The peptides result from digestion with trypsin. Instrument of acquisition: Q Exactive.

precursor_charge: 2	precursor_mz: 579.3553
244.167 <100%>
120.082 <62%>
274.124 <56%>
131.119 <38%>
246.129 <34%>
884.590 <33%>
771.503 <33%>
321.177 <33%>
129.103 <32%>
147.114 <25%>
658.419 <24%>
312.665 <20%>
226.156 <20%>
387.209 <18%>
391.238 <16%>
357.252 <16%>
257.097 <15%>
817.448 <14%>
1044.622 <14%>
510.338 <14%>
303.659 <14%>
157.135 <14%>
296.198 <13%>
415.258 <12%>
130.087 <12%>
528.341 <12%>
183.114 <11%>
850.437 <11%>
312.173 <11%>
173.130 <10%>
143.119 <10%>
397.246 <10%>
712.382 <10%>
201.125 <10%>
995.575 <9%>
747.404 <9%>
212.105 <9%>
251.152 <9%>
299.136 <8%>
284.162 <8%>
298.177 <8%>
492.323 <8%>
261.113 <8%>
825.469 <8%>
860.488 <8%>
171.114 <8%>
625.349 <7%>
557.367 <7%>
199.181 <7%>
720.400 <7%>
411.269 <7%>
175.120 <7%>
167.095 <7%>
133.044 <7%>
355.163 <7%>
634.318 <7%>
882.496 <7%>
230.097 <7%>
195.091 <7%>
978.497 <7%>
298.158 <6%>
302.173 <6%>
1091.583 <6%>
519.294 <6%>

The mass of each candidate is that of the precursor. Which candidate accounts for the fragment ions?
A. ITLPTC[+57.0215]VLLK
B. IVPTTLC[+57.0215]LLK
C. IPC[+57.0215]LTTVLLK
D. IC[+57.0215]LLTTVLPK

Answer: D

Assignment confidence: 0.99
Explained peaks:
  129.103 y1-H2O
  130.087 y1-NH3
  133.044 Imm-C(cam)
  147.114 y1
  226.156 y2-H2O
  244.167 y2
  246.129 a2
  274.124 b2
  284.162 int. TTV-H2O
  302.173 int. TTV
  357.252 y3
  387.209 b3
  415.258 int. LTTV
  557.367 y5
  658.419 y6
  771.503 y7
  884.590 y8
  1044.622 y9